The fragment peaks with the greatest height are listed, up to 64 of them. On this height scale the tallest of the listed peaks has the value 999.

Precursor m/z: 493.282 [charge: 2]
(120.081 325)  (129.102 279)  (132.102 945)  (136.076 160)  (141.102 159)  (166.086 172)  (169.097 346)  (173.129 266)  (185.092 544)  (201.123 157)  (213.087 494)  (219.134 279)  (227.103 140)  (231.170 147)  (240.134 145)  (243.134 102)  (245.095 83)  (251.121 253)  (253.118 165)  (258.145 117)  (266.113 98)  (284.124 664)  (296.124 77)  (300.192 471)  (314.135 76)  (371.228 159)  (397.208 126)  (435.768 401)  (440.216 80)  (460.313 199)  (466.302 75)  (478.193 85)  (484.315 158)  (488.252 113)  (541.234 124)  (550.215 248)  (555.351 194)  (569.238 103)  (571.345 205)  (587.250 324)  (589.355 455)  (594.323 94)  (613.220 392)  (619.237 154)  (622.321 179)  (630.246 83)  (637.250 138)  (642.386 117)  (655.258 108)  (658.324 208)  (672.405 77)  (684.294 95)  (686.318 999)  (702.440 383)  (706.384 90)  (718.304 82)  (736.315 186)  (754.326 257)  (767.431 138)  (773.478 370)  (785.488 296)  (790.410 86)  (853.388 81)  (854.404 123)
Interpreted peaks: 132.102 is y1 +L, 219.134 is y2 +S, 460.313 is y4 +KL, 589.355 is y5 +E, 702.440 is y6 +L, 773.478 is y7 +A, 435.768 is y8 2+ +P, 213.087 is b2 +DP, 284.124 is b3 +A, 397.208 is b4 +L, 767.431 is b7 +EKL, 201.123 is y2-H2O, 571.345 is y5-H2O, 266.113 is b3-H2O, 185.092 is a2, 371.228 is int(LEK), 484.315 is int(LEKL)
Peptide: DPALEKLSL
Match confidence: very high, 99%
Lower-ranked matches: none
Modified residues: none | Formula: C44H76N10O15 | Theoretical neutral mass: 984.5492 Da | Cleavages seen: 7 of 8 | Measured neutral mass: 984.549 Da

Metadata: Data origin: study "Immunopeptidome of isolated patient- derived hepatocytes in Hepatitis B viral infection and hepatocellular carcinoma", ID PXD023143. Sample organism: Homo sapiens. Experimental condition: extract: HLA-I bound peptides (immunoprecipitation). Measurement was carried out with no protease digestion. Fragmentation: HCD; instrument: Orbitrap Fusion Lumos.